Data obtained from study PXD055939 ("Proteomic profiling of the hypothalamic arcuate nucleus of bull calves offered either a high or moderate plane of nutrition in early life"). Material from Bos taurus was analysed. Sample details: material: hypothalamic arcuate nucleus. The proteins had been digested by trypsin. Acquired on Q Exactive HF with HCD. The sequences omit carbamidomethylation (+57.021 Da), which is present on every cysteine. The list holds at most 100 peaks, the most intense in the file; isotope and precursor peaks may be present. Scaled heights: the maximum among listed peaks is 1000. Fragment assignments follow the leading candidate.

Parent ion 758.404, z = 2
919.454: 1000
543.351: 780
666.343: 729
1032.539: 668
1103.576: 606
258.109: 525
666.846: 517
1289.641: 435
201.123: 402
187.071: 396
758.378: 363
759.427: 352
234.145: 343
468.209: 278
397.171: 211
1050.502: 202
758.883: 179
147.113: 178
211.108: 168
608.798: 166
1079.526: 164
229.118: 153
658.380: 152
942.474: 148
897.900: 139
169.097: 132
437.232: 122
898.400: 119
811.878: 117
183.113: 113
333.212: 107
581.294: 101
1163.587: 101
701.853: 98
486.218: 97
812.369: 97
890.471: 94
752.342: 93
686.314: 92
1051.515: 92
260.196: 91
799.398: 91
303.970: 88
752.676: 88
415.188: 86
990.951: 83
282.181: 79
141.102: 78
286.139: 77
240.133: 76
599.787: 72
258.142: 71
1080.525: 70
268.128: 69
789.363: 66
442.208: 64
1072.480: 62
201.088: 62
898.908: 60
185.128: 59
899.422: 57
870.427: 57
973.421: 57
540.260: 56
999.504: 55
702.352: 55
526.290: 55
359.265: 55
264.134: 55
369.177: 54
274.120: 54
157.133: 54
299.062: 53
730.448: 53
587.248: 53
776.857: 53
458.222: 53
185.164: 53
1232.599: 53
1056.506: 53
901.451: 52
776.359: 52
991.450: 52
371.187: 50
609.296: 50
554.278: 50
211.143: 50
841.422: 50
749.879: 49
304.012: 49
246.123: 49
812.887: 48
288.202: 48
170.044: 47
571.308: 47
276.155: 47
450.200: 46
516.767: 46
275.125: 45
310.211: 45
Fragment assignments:
* 147.113 = y1 +K
* 260.196 = y2 +I
* 359.265 = y3 +V
* 730.448 = y7
* 890.471 = y8 +C
* 1050.502 = y9 +C
* 1163.587 = y10 +L
* 666.343 = y12++ +PA
* 701.853 = y13++ +A
* 185.128 = b2 +IA
* 282.181 = b3 +P
* 437.232 = y8-NH3++
* 157.133 = a2
* 666.846 = y12++ M+1
* 702.352 = y13++ M+1
Possible sequences:
1. IAPALCCGNTVVIK 0.95
2. LAPALCCGNTVVLK 0.05
The sequence fits with Ile and with Leu.
Modified residues: only the fixed ones; Monoisotopic mass: 1514.7949 Da; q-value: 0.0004; Precursor neutral mass: 1514.793 Da; Residues the ladder does not order: G8-V11